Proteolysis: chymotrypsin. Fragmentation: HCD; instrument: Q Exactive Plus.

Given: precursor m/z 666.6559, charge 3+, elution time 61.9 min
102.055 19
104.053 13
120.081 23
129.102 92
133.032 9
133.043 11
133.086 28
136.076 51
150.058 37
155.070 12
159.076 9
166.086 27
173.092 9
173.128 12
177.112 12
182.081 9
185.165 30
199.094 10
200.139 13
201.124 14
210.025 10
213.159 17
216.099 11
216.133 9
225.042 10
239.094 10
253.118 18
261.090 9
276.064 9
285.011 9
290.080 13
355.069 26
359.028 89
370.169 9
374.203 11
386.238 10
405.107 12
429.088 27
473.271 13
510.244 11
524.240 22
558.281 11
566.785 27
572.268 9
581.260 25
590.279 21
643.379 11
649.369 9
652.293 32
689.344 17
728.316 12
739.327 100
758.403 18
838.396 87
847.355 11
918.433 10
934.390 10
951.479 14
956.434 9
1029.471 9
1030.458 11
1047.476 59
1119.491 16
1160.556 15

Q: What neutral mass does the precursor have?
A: 1996.946 Da, calculated as (m/z − 1.00728) × 3.

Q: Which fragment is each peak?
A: 150.058 y1 | 581.260 y5 | 652.293 y6 | 739.327 y7 | 370.169 y7++ | 838.396 y8 | 951.479 y9 | 201.124 b2 | 643.379 b6 | 758.403 b7 | 918.433 b8 | 1047.476 b9 | 524.240 b9++ | 1160.556 b10 | 261.090 y2-H2O | 1029.471 b9-H2O | 1030.458 b9-NH3 | 572.268 b10-NH3++ | 173.128 a2 | 374.203 int. SAKS | 386.238 int. VSAK | 405.107 int. DC[Carbamidomethyl]E | 102.055 immonium E | 104.053 immonium M | 133.043 immonium C(cam)

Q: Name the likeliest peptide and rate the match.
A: LSKNSLDC[Carbamidomethyl]EIVSAKSSEM 0.99

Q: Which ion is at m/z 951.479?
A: What appears at m/z 951.479 is y9, namely the last 9 residues (IVSAKSSEM), charge 1+.